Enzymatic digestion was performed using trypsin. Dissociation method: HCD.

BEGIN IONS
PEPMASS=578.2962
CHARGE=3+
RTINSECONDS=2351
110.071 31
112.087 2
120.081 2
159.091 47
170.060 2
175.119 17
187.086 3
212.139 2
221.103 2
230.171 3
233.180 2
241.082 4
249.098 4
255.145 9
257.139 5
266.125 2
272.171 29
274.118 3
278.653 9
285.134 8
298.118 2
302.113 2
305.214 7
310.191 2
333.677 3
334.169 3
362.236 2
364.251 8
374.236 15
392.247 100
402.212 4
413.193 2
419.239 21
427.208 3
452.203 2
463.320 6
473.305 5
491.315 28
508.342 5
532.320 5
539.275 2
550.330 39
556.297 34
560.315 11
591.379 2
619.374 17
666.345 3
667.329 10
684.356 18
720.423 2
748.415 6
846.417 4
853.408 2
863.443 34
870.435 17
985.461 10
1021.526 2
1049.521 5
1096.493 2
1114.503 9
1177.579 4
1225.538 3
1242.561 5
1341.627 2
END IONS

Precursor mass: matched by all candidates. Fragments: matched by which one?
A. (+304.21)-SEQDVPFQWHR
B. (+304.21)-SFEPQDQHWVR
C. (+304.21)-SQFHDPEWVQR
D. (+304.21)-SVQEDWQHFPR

D, that is, (+304.21)-SVQEDWQHFPR.

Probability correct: 99%
Assigned peaks: 175.119: y1, 272.171: y2, 419.239: y3, 556.297: y4, 278.653: y4^2+, 684.356: y5, 870.435: y6, 985.461: y7, 1114.503: y8, 1242.561: y9, 1341.627: y10, 392.247: b1, 491.315: b2, 619.374: b3, 748.415: b4, 863.443: b5, 1049.521: b6, 1177.579: b7, 255.145: y2-NH3, 402.212: y3-NH3, 539.275: y4-NH3, 667.329: y5-NH3, 334.169: y5-NH3^2+, 853.408: y6-NH3, 427.208: y6-NH3^2+, 1096.493: y8-H2O, 1225.538: y9-NH3, 473.305: b2-H2O, 846.417: b5-NH3, 364.251: a1, 463.320: a2, 591.379: a3, 720.423: a4, 1021.526: a6, 257.139: internal-HF-CO, 266.125: internal-QH, 274.118: internal-DW-CO, 285.134: internal-HF, 302.113: internal-DW, 413.193: internal-QHF, 452.203: internal-WQH, 110.071: H immonium, 112.087: R-NH3 immonium, 120.081: F immonium, 159.091: W immonium, 305.214: tag ion